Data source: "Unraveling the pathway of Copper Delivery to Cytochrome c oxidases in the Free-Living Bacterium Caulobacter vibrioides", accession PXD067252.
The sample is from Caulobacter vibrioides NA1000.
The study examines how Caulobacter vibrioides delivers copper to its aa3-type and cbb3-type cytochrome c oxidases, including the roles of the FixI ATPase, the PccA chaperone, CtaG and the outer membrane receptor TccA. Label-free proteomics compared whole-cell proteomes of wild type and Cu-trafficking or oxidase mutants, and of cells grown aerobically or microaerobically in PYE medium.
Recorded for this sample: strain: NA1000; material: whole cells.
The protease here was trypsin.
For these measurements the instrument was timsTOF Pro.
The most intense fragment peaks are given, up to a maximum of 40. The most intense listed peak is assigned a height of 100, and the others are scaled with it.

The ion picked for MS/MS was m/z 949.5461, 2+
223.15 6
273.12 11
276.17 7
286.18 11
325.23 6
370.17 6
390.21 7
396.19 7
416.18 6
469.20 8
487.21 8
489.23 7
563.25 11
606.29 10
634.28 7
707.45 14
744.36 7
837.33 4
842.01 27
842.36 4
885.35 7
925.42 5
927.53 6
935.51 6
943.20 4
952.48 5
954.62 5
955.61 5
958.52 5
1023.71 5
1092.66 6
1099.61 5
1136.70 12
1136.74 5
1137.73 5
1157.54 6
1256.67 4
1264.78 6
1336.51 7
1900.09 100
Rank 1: TDAGAAFKPVGVVTAPLKR
Chance of being right: 0.60
Next best: other 0.40
Precursor neutral mass: 1897.078 Da
Fragment ions: 416.18 [b5], 469.20 [b6-H2O], 487.21 [b6], 606.29 [a7], 634.28 [b7], 744.36 [b8-H2O], 1136.70 [y11]